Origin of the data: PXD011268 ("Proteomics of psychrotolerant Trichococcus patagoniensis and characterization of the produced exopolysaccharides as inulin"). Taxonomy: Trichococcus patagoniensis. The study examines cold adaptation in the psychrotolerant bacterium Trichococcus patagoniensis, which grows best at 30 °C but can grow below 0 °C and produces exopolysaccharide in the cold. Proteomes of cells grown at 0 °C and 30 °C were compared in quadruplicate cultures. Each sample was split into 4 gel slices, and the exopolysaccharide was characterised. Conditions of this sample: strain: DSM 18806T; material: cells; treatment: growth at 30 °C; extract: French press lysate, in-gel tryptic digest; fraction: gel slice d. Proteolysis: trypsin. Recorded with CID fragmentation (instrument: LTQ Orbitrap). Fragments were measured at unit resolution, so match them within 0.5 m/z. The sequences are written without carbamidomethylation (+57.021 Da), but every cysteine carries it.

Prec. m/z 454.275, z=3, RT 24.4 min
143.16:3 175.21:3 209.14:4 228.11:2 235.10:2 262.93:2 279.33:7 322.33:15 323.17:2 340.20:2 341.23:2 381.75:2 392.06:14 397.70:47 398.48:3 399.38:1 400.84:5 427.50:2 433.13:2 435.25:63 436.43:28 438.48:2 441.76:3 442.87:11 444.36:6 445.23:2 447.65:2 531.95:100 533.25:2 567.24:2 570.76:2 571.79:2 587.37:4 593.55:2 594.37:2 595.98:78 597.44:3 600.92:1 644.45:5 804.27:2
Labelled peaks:
a2: 143.16
y1: 175.21
y4(2+): 279.33
y9(3+): 397.70
y6(2+): 400.84
y10(3+): 435.25
y8(2+): 531.95
y9(2+): 595.98
First choice: GIKYVNEIIRR
Estimated confidence: very strong
Other possibilities: none found
Mods: none
Cleavages seen: 6 of 10
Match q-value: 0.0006
Protein: Large ribosomal subunit protein uL6 (rplF, A0A2T5IP81)
Position in protein: 161-171
Measured neutral mass: 1359.803 Da
Residues whose order the peaks leave open: Y4-V5, N6-E7, I8-R10